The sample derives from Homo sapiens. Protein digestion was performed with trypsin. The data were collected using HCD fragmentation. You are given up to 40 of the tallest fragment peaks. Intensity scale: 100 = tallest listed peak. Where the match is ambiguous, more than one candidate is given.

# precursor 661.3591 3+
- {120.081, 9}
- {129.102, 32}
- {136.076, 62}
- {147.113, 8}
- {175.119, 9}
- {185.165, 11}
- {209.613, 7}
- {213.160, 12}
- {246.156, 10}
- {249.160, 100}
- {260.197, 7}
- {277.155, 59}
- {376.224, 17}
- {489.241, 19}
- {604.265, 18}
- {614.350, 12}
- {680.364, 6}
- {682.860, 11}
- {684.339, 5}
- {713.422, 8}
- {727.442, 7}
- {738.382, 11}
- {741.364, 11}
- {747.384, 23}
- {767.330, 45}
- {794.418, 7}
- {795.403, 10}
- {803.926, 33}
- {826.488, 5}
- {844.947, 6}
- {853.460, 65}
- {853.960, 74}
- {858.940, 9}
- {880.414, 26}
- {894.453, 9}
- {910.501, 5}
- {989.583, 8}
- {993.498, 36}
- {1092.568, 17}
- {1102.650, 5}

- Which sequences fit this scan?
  {"YIVLEGSKVLIYDNEAR": "99%"}

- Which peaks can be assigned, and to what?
  249.160: a2, 853.960: y15²⁺+i, 853.460: y15²⁺, 136.076: imm(Y), 277.155: b2, 767.330: y6, 993.498: y8, 803.926: y14²⁺, 880.414: y7, 747.384: y13²⁺, 489.241: y4, 604.265: y5, 376.224: b3, 1092.568: y9, 213.160: IV internal, 185.165: IV-CO internal, 682.860: y12²⁺, 738.382: y13-H2O²⁺, 246.156: y2, 175.119: y1, 844.947: y15-NH3²⁺, 1102.650: b10

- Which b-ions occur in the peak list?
  b2, b3 and b10.

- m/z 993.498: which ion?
  m/z 993.498: y8, the last 8 residues (LIYDNEAR), charge 1+.